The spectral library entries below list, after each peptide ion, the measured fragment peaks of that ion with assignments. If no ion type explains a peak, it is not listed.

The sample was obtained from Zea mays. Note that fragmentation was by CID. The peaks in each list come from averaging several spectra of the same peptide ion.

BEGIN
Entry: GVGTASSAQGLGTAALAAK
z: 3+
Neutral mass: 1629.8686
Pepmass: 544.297
Product m/z  abundance (%)  assignment
702.4025  100  y8
872.5054  46  y10
816.3738  22  b10
645.3810  22  y7
613.2829  16  b8-H2O
684.3919  16  y8-H2O
473.3012  15  y5
1000.5664  14  y11
815.4860  12  y9
798.3609  11  b10-H2O
983.5349  10  y11-NH3
402.2607  10  y4
741.3432  8  b9-H2O
1071.5940  7  y12
289.1799  6  y3
538.2852  6  p-H2O+++
542.2467  6  b7-H2O
473.2292  5  b6
368.1851  4  b5-H2O
560.2612  4  b7
728.8797  4  y17-H2O++
982.5516  4  y11-H2O
END
Est. probability: 99%

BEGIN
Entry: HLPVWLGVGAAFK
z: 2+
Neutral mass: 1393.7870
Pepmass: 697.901
Product m/z  abundance (%)  assignment
1144.6418  100  y11
251.1451  43  b2
948.5181  29  y9
762.4427  25  y8
649.3564  16  y7
223.1490  14  a2
493.2663  12  y5
572.8162  10  y11++
629.8669  8  y12++ isotope
1101.6129  7  b11
652.3690  7  internal PVWLGV
746.4226  7  b6
629.3630  6  y12++
1047.5774  6  y10
803.4484  6  b7
524.2960  5  y10++
383.1987  5  internal PVW
902.5120  4  b8
633.3451  3  b5
END
Est. probability: 99%